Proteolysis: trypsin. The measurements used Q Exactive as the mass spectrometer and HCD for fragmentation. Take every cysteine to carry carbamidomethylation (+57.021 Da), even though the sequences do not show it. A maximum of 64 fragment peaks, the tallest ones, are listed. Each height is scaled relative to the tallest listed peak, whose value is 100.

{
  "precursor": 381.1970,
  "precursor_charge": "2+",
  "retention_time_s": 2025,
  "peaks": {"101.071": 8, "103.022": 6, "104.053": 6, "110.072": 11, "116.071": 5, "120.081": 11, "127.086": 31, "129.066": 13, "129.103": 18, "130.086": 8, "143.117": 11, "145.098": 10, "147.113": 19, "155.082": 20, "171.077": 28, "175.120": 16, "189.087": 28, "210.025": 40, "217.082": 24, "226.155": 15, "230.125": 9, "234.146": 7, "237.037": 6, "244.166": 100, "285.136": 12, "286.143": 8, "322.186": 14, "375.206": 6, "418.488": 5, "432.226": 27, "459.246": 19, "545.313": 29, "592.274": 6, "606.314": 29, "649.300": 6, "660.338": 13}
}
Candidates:
1. TDIGMPK (prob. 99%)
PTMs: none
Bonds covered: 6 of 6
Measured neutral mass: 760.379 Da
Annotation: y2 (244.166), y5 (545.313), a2 (189.087), y4 (432.226), b2 (217.082), y1 (147.113), y1-18 (129.103), y2-18 (226.155), y6 (660.338), y1-17 (130.086), imm. M (104.053), y3 (375.206)